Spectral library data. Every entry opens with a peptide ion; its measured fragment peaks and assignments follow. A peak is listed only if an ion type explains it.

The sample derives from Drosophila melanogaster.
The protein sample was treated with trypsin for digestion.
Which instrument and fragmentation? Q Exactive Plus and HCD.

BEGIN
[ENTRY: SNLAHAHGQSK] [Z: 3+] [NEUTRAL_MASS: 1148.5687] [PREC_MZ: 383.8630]
m/e, I, annotation
764.379, 7, y7
627.322, 24, y6
556.283, 24, y5
531.777, 12, y10^2
523.263, 26, b5
474.755, 32, y9^2
419.227, 19, y4
418.212, 40, y8^2
378.188, 19, p-NH3^3
374.181, 4, y7-NH3^2
373.689, 4, y7-H2O^2
345.177, 5, y3-NH3
322.187, 10, int. LAH
314.164, 7, y6^2
278.646, 7, y5^2
234.145, 12, y2
216.134, 8, y2-H2O
202.082, 45, b2
185.056, 14, b2-NH3
174.087, 6, a2
147.113, 20, y1
130.086, 12, y1-NH3
129.102, 88, y1-H2O
110.072, 28, H immonium
101.108, 6, K immonium
86.097, 21, L/I immonium
84.081, 100, K-NH3 immonium
END
ID confidence: 0.99